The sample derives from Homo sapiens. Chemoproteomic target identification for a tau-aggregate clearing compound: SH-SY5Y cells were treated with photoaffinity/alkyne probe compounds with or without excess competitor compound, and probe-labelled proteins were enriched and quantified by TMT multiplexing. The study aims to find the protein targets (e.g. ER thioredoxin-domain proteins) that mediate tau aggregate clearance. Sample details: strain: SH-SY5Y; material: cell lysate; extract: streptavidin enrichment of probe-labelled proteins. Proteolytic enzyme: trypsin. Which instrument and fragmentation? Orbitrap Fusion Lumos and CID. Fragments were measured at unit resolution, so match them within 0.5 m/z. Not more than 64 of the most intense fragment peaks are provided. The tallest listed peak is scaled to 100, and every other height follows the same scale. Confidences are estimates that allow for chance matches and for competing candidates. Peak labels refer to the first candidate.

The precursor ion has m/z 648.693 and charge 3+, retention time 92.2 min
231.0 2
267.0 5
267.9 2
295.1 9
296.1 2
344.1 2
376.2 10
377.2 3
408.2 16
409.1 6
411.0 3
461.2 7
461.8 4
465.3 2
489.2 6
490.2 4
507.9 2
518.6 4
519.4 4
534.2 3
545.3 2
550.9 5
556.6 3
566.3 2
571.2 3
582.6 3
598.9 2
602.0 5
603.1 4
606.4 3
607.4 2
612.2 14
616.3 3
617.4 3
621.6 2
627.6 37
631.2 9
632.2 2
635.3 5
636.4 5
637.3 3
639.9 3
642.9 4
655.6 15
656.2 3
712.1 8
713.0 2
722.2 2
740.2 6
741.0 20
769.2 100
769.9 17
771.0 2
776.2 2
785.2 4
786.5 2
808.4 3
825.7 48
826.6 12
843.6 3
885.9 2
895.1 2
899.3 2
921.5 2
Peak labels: y1 +K(tmt) 376.2, y6^2 612.2, y7^2 +S 655.6, y8^2 +L 712.1, y10^2 +GG 769.2, y11^2 +I 825.7, b2 +M(ox)F 295.1, b3 +I 408.2, b4 +G 465.3, b6 +GL 635.3, b7 +S 722.2, y1 13C 377.2
Candidate sequences:
- M(ox)FIGGLSWDTSK(tmt)K(tmt) (0.99)
Modifications: oxidation on M1, a TMT 6/10/11-plex tag on K12 and a TMT 6/10/11-plex tag on K13
Chemical formula: C83[13C]8H144N18[15N]2O24S
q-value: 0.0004
From protein: Heterogeneous nuclear ribonucleoprotein D-like (HNRNPDL, O14979)
Residues: 150-162
Neutral mass: 1943.057 Da
Residues whose order the peaks leave open: M1-F2, W8-K12